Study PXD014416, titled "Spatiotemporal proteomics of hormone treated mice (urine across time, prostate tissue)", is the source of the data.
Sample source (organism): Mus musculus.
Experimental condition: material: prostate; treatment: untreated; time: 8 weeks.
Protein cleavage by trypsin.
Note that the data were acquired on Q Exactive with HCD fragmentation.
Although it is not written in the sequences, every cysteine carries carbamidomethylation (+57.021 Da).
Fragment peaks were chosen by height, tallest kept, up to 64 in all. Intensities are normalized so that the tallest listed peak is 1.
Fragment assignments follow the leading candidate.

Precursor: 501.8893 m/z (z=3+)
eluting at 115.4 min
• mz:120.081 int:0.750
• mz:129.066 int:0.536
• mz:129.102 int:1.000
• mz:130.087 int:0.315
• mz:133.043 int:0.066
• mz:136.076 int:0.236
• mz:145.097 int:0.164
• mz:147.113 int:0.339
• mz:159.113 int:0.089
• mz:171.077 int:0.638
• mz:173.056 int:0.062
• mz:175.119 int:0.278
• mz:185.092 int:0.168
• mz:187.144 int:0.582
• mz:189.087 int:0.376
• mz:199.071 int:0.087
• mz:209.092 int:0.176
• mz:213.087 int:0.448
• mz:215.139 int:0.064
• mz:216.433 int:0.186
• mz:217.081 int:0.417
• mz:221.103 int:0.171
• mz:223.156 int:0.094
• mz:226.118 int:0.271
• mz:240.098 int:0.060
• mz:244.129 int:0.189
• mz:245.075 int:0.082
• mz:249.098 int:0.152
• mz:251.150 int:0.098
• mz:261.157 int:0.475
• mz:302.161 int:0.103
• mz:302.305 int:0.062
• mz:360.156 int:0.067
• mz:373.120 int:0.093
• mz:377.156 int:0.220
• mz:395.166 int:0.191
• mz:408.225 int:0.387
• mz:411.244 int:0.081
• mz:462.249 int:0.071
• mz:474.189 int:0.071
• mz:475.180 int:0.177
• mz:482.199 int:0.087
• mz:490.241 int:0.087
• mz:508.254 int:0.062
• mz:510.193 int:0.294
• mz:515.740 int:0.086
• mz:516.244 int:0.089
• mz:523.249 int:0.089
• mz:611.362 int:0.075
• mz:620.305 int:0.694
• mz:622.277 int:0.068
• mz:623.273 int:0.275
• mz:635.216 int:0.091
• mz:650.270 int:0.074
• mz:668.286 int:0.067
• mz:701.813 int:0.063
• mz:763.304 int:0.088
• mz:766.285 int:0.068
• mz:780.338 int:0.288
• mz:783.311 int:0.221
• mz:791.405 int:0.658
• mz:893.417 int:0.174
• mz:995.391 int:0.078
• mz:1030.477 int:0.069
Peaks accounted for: 147.113 y(1) | 261.157 y(2) | 408.225 y(3) | 523.249 y(4) | 620.305 y(5) | 780.338 y(6) | 893.417 y(7) | 1030.477 y(8) | 515.740 y(8) 2+ | 701.813 y(11) 2+ | 217.081 b(2) | 474.189 b(4) | 129.102 y(1)-H2O | 130.087 y(1)-NH3 | 244.129 y(2)-NH3 | 763.304 y(6)-NH3 | 199.071 b(2)-H2O | 482.199 b(8)-H2O 2+ | 189.087 a(2) | 360.156 internal PDF | 373.120 internal CPD | 377.156 internal EQH-H2O | 395.166 internal EQH | 508.254 internal EQHL | 510.193 internal DEQH | 120.081 F immonium | 133.043 C(cam) immonium | 516.244 y(8) 2+ iso1
Candidate: TDEQHLCPDFNK (prob. 99%)
Mods: only the fixed ones
Error: +0.1 ppm
Cleavages seen: 10 of 11
Protein: Mucin-2 (Fcgbpl1, E9PVG8)
Organism: Mus musculus
Precursor neutral mass: 1502.646 Da
Stretches of unproven order: E3-Q4